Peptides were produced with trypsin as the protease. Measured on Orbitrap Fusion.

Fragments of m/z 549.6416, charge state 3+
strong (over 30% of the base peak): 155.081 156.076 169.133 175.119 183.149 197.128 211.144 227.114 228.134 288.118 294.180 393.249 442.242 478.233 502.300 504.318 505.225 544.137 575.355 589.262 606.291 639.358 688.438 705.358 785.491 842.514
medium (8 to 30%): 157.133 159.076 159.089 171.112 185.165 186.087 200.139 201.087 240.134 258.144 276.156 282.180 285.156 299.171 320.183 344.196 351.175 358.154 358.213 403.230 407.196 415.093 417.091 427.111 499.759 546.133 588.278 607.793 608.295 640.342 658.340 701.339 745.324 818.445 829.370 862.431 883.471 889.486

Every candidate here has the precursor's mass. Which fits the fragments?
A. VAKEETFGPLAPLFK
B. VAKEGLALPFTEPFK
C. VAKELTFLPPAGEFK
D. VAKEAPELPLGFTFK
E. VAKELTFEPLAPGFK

Answer A: VAKEETFGPLAPLFK. Ion matches (b and y): 10 for A, 2 for B, 2 for C, 2 for D and 2 for E.

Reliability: confident
Peak labels:
171.112 b2
282.180 b3-NH3
294.180 y2
358.213 internal PLF
393.249 y7++
504.318 y4
575.355 y5
658.340 b6
688.438 y6
785.491 y7
842.514 y8
862.431 b8
Probable second peptide in the scan: ADVQGSAEAIVQAMEK, charge 3, m/z 549.61; its peaks: y2 276.156, y3 407.196, y4 478.233, y5 606.291, y6 705.358, y7 818.445, b9 829.370, y8 889.486